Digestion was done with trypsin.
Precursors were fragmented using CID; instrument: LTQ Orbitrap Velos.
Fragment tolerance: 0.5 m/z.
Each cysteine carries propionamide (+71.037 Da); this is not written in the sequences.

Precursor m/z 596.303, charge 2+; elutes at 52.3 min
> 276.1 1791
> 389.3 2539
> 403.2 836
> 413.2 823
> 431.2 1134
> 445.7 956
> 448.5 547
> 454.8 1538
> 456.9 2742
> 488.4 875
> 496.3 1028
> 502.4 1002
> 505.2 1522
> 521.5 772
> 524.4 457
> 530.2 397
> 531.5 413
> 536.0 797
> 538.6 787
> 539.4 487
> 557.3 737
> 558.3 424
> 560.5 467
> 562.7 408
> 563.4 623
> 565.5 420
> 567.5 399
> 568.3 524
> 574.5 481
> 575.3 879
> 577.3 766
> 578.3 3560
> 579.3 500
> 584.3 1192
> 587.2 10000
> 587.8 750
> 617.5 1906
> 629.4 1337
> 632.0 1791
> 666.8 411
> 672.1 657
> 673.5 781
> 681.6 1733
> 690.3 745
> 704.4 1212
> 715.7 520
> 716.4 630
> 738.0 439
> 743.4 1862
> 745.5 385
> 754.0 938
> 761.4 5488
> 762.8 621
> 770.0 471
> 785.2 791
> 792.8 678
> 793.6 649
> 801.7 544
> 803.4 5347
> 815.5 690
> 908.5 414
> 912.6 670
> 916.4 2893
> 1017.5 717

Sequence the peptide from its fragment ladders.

The neutral mass of the precursor (m/z 596.303, 2+) is 1190.591 Da.

y ions read from the C-terminal end; the starting point is water plus a proton (19.018):
y2 276.1: +257.1 = a gap that could be A + W, or E + K/Q, or R + T
y3 389.3: +113.2 = L/I
y4 502.4: +113.1 = L/I
y5 617.5: +115.1 = D
y6 704.4: +86.9 = S
y7 761.4: +57.0 = G
y8 908.5: +147.1 = F
Delta mass, final y ion to intact peptide (MH+): 283.1 = a gap that could be P + W

b series, reading in from the N-terminus, initial value a proton (1.007):
b? 431.2: +430.2 = an unread stretch
b? 488.4: +57.2 = G
b? 575.3: +86.9 = S
b? 690.3: +115.0 = D
b? 803.4: +113.1 = L/I
b? 916.4: +113.0 = L/I
b? 1017.5: +101.1 = T
Whole peptide (MH+, less water) minus the last b ion: 156.1 = R

The steps fix (283.1 Da)FGSDLLTR, where a mass stands for residues that they leave open. L = Leu or Ile.

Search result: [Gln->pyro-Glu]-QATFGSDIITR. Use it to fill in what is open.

283.1: [Gln->pyro-Glu]-QAT, 283.117 by calculation
Whole peptide: calculated 1190.593 Da, measured 1190.591.

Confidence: very strong, 99%
Peak assignments: [(276.1, "y2"), (389.3, "y3"), (502.4, "y4"), (617.5, "y5"), (704.4, "y6"), (761.4, "y7"), (908.5, "y8"), (454.8, "y8^2"), (505.2, "y9^2"), (431.2, "b4"), (488.4, "b5"), (575.3, "b6"), (690.3, "b7"), (803.4, "b8"), (916.4, "b9"), (1017.5, "b10"), (743.4, "y7-18"), (445.7, "y8-18^2"), (496.3, "y9-18^2"), (413.2, "b4-18"), (557.3, "b6-18"), (403.2, "a4"), (587.2, "precursor-18^2")]